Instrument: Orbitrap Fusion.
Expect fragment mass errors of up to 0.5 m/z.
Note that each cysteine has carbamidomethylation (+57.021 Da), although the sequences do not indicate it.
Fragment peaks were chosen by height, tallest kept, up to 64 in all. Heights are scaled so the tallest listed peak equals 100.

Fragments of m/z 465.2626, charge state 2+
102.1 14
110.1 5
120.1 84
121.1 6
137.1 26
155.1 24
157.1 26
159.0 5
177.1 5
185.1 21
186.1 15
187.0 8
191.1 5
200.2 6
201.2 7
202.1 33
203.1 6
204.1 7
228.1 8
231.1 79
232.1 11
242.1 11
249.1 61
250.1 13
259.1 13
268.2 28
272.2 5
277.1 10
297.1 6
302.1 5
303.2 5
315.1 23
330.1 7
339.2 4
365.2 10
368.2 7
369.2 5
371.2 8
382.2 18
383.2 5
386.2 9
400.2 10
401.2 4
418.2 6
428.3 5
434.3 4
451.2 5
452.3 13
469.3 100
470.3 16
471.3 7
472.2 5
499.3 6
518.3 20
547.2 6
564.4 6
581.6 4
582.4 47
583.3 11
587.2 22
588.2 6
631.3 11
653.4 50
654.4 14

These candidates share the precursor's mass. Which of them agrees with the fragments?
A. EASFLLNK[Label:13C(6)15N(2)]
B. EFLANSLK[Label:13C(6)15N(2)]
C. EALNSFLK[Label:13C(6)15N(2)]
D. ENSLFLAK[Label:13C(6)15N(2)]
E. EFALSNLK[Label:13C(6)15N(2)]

(E)
Compare the matched b and y ions: 5 for A, 6 for B, 6 for C, 3 for D and 8 for E.

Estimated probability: 99%
What each peak is: 155.1 y1, 268.2 y2, 382.2 y3, 469.3 y4, 582.4 y5, 653.4 y6, 277.1 b2, 137.1 y1-H2O, 365.2 y3-NH3, 451.2 y4-H2O, 452.3 y4-NH3, 564.4 y5-H2O, 259.1 b2-H2O, 330.1 b3-H2O, 102.1 a1, 249.1 a2, 120.1 immonium F, 383.2 y3+i, 470.3 y4+i, 583.3 y5+i, 654.4 y6+i